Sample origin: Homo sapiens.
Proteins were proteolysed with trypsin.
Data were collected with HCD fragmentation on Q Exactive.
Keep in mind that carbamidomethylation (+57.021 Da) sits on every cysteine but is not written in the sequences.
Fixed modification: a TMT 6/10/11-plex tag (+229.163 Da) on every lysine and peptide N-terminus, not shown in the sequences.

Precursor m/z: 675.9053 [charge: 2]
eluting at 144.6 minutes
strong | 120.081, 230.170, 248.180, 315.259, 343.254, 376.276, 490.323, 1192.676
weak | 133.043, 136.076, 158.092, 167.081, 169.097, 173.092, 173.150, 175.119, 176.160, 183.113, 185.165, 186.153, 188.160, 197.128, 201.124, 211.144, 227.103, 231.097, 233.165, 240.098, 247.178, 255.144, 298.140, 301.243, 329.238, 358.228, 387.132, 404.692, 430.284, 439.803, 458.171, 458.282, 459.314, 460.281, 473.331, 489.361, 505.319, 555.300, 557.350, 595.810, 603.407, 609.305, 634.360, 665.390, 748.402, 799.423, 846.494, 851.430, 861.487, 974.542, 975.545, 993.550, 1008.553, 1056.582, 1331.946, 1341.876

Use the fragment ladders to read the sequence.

A precursor at m/z 675.9053 with charge 2+ means a neutral mass of 1349.796 Da.

The y-ion series, read from the C-terminus, with a start of 19.018 (water plus a proton):
y1 376.276: +357.258 = K(+229.16)
y2 505.319: +129.043 = E
y3 634.360: +129.041 = E
y4 748.402: +114.042 = N
y5 861.487: +113.085 = L/I
y6 1008.553: +147.066 = F
Beyond the last y ion, up to the whole peptide (MH+): 342.25 = L/I with the terminal +229.16

b ions, from the N-terminus, starting at a proton (1.007):
b1 343.254: +342.247 = L/I with the terminal +229.16
b2 490.323: +147.069 = F
b3 603.407: +113.084 = L/I
b5 846.494: +243.087 = a mass that would fit D + Q, or E + N, or G + W
b6 975.545: +129.051 = E
Last b -> MH+ - H2O (whole peptide): 357.25 = K(+229.16)

LFINEEK matches; calculated mass 1349.796 Da. Note that the steps do not separate L from I.

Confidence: 99%
Interpreted peaks: 230.170 = cleaved tag, 376.276 = y1, 343.254 = b1, 120.081 = immonium F, 490.323 = b2, 315.259 = a1, 1008.553 = y6, 748.402 = y4, 861.487 = y5, 603.407 = b3, 634.360 = y3, 505.319 = y2, 975.545 = b6, 846.494 = b5